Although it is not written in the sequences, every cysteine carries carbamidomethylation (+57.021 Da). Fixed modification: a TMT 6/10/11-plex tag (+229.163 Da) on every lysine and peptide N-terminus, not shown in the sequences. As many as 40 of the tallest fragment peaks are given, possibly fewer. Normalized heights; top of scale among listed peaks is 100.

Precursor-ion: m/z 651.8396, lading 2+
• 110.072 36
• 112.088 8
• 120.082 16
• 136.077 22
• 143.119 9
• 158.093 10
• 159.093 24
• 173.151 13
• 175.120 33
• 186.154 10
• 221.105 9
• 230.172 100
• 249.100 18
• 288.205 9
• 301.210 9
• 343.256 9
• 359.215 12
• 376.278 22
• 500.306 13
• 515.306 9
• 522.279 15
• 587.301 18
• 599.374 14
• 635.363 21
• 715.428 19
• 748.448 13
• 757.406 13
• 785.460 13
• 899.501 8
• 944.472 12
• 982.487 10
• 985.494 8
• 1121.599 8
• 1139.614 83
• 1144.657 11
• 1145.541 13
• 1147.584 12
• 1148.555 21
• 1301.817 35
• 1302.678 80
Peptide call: EYLLCGRY, probability 0.70
Fragment assignments: 230.172 -> whole tag; 1302.678 -> precursor; 136.077 -> immonium Y; 635.363 -> b3; 522.279 -> b2; 748.448 -> b4; 359.215 -> b1; 944.472 -> y7; 112.088 -> immonium R-NH3; 1121.599 -> b7

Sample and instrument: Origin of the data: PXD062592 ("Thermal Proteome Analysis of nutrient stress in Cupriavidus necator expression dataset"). The origin of the sample is Cupriavidus necator H16. Sample conditions: strain: H16; material: cells. Digestion was done with trypsin. Instrument used: Q Exactive. Where isotope peaks gave a fragment's charge, it was converted to its singly charged m/z.